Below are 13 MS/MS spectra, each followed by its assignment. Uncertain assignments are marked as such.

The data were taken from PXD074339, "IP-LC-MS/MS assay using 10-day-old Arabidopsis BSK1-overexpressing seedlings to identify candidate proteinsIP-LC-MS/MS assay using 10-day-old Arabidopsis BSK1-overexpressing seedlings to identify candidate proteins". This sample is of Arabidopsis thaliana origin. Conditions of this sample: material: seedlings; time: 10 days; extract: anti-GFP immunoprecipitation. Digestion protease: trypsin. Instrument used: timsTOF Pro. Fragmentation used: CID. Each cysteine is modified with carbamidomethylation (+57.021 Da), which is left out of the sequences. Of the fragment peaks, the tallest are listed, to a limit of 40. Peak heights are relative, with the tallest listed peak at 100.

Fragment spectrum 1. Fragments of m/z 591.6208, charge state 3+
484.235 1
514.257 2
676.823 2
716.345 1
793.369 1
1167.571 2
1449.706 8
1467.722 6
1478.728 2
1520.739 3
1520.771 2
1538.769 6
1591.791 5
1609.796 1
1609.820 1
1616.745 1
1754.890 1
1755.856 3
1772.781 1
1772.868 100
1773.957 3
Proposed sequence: YAAPADRFAGGDRYSR (60%)
Annotated peaks: [(676.823, "y12-H2O^2"), (793.369, "y7-NH3"), (1167.571, "y10-NH3"), (1449.706, "y13-H2O"), (1467.722, "y13"), (1520.739, "y14-H2O"), (1538.769, "y14"), (1591.791, "y15-H2O"), (1609.796, "y15")]

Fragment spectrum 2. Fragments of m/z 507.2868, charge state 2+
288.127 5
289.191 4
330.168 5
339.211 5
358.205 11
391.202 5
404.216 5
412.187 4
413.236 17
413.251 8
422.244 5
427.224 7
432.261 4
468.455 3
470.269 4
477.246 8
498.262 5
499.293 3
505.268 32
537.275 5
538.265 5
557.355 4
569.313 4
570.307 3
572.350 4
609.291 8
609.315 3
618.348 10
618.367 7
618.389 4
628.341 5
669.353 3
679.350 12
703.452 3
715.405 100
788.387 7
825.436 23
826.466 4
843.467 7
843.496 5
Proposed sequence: AVQPLTDAAK (99%)
Modifications: none | Chemical formula: C44H76N12O15 | Share of listed intensity explained: 63%
Annotated peaks: [(289.191, "y3"), (330.168, "internal-LTD"), (358.205, "y7^2"), (404.216, "y4"), (413.236, "y8-H2O^2"), (422.244, "y8^2"), (427.224, "internal-PLTD"), (498.262, "internal-PLTDA"), (505.268, "y5"), (618.348, "y6"), (715.405, "y7"), (825.436, "y8-H2O"), (843.467, "y8")]

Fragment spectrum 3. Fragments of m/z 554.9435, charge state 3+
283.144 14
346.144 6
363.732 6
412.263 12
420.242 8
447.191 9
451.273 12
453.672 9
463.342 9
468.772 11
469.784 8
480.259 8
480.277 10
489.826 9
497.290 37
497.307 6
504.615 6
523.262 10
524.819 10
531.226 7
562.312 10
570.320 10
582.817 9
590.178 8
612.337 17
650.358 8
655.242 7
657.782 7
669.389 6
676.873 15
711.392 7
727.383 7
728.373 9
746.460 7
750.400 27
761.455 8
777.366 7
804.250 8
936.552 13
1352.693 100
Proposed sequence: YFETDAPKDVPGAPR (90%)
Modifications: none | Chemical formula: C75H111N19O24 | Share of listed intensity explained: 48%
Annotated peaks: [(283.144, "a2"), (420.242, "y8^2"), (468.772, "y9^2"), (480.259, "y5-NH3"), (497.290, "y5"), (612.337, "y12^2"), (711.392, "y7"), (750.400, "y14^2"), (936.552, "y9"), (1352.693, "y13")]

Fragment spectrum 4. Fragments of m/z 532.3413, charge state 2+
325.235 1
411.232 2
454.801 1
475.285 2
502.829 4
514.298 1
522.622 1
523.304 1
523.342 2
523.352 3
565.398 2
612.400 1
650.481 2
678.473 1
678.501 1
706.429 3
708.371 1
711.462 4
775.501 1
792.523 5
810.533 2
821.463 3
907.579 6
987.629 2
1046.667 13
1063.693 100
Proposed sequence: RPVVLINPR (90%)
Modifications: none | Chemical formula: C48H86N16O11 | Share of listed intensity explained: 77%
Annotated peaks: [(325.235, "a3"), (523.342, "precursor-H2O^2"), (565.398, "b5"), (612.400, "y5"), (650.481, "a6"), (678.473, "b6"), (711.462, "y6"), (775.501, "b7-NH3"), (792.523, "b7"), (810.533, "y7"), (907.579, "y8"), (1063.693, "precursor")]

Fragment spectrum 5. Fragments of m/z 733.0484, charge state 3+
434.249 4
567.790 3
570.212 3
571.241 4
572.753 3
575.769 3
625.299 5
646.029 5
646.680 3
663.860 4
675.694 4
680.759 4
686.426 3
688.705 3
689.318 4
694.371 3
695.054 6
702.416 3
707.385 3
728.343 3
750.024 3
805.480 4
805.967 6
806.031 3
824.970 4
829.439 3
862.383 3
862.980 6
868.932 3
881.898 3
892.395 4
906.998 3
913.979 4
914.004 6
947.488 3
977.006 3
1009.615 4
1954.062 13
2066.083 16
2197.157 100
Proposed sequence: DQQTDPAKIHDASFLNAVVK (60%)
Annotated peaks: [(567.790, "b10^2"), (570.212, "b5-H2O"), (625.299, "b11^2"), (862.980, "y16^2"), (1954.062, "y18")]

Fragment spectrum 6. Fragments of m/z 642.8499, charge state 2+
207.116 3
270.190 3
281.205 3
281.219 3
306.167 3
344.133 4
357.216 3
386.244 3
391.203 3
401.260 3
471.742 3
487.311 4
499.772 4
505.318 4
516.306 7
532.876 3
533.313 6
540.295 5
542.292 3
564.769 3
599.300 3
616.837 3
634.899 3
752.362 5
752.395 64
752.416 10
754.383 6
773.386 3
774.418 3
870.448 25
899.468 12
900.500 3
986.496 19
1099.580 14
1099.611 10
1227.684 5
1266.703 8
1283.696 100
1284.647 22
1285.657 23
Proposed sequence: GKLSFPGQTGHR (90%)
Modifications: none | Chemical formula: C56H89N19O16 | Share of listed intensity explained: 31%
Annotated peaks: [(281.205, "b3-H2O"), (386.244, "b4"), (505.318, "a5"), (533.313, "b5"), (752.395, "y7"), (899.468, "b9-NH3"), (986.496, "y9"), (1099.580, "y10"), (1227.684, "y11")]

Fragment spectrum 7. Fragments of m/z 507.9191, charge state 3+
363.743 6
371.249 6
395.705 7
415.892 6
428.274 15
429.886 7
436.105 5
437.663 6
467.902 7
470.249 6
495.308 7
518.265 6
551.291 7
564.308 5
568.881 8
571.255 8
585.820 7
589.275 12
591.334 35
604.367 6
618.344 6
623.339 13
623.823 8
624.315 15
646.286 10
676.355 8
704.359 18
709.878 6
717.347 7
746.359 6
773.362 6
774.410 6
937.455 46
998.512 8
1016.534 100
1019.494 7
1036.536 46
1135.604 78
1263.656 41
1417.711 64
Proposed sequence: NGSQVVFGDERGTR (90%)
Modifications: none | Chemical formula: C62H100N22O23 | Share of listed intensity explained: 41%
Annotated peaks: [(395.705, "y7^2"), (618.344, "y5"), (623.339, "y11-H2O^2"), (623.823, "y11-NH3^2"), (704.359, "y13^2"), (773.362, "y7-NH3"), (937.455, "y8"), (1019.494, "y9-NH3"), (1036.536, "y9"), (1135.604, "y10"), (1263.656, "y11")]

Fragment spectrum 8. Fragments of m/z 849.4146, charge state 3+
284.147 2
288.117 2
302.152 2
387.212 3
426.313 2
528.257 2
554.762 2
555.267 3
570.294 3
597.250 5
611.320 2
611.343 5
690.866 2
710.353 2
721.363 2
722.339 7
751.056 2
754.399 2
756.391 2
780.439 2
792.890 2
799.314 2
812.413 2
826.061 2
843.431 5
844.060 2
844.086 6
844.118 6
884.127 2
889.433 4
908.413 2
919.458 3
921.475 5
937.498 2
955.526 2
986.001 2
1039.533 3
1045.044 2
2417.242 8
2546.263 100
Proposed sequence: EGLCHISELSAEWLAKPEDAYK (60%)
Annotated peaks: [(554.762, "b10-H2O^2"), (555.267, "b10-H2O^2 isotope"), (597.250, "b5"), (722.339, "y6"), (921.475, "y8")]

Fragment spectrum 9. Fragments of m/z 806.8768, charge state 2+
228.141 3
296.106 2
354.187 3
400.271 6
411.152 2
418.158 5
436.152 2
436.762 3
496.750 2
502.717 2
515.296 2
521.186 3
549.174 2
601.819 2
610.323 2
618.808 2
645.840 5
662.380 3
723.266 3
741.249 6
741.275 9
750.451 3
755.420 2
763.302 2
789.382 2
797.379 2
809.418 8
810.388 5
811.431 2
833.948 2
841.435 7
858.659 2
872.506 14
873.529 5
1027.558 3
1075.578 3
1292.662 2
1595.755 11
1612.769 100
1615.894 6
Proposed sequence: CYSQSDPIFDPRK (90%)
Modifications: only the fixed ones | Chemical formula: C70H105N19O23S | Share of listed intensity explained: 16%
Annotated peaks: [(296.106, "a2"), (400.271, "y3"), (436.762, "y7^2"), (515.296, "y4"), (521.186, "b4-H2O"), (601.819, "y10^2"), (662.380, "y5"), (741.249, "b6"), (872.506, "y7")]

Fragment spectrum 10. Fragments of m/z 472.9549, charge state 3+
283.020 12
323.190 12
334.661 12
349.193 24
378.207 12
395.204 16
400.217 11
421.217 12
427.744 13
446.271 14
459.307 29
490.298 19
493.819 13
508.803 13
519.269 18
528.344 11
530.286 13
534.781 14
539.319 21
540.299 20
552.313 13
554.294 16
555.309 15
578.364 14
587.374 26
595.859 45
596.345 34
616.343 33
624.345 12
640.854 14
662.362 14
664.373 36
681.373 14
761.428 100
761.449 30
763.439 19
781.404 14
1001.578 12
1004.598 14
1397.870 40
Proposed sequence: IIISTKPPKEYK (90%)
Modifications: none | Chemical formula: C67H113N15O18 | Share of listed intensity explained: 19%
Annotated peaks: [(528.344, "b5"), (530.286, "y9-H2O^2"), (664.373, "y5"), (761.428, "y6")]

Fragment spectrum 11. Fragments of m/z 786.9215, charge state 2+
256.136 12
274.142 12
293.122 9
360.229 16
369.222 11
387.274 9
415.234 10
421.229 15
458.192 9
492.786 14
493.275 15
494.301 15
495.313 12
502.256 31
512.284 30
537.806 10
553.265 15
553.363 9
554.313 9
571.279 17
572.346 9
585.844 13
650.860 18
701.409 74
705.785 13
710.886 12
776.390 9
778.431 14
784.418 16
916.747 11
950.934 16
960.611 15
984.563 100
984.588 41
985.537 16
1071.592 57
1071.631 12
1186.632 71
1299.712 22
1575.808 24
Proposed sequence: SSVLDSPVSPIASWK (90%)
Modifications: none | Chemical formula: C71H113N17O23 | Share of listed intensity explained: 52%
Annotated peaks: [(256.136, "b3-H2O"), (274.142, "b3"), (369.222, "b4-H2O"), (492.786, "y9^2"), (494.301, "internal-PVSPI"), (502.256, "b5"), (571.279, "b6-H2O"), (701.409, "y6"), (984.563, "y9"), (1071.592, "y10"), (1186.632, "y11"), (1299.712, "y12")]

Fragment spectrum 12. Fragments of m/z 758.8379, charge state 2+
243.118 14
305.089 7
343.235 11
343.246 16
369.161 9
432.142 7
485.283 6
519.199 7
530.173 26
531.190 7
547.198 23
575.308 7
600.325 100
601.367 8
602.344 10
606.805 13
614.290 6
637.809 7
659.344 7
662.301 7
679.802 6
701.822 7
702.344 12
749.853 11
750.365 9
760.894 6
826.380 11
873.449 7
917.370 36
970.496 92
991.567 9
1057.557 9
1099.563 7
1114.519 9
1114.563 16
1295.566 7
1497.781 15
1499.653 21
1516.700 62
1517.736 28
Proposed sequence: GGQCGSPCIPCPVK (90%)
Modifications: only the fixed ones | Chemical formula: C61H101N19O20S3 | Share of listed intensity explained: 50%
Annotated peaks: [(343.235, "y3"), (519.199, "a6"), (530.173, "b6-NH3"), (547.198, "b6"), (600.325, "y5"), (701.822, "y12^2"), (749.853, "precursor-H2O^2"), (873.449, "y7"), (917.370, "b9"), (970.496, "y8"), (1114.563, "y10")]

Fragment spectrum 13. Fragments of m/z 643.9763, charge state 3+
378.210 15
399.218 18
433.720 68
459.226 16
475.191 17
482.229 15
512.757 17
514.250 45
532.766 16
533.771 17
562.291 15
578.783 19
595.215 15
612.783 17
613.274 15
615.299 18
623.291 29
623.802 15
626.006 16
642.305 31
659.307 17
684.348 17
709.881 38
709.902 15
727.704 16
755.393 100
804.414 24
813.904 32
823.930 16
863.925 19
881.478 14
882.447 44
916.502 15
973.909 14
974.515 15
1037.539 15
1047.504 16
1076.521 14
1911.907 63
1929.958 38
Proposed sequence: FGVSRQEQDQAAVDSHR (90%)
Modifications: none | Chemical formula: C79H124N28O29 | Share of listed intensity explained: 36%
Annotated peaks: [(399.218, "y3"), (433.720, "y8-NH3^2"), (514.250, "y4"), (615.299, "b11-NH3^2"), (623.802, "b11^2"), (684.348, "y6"), (755.393, "y7"), (804.414, "b7"), (813.904, "y14^2"), (1047.504, "b9")]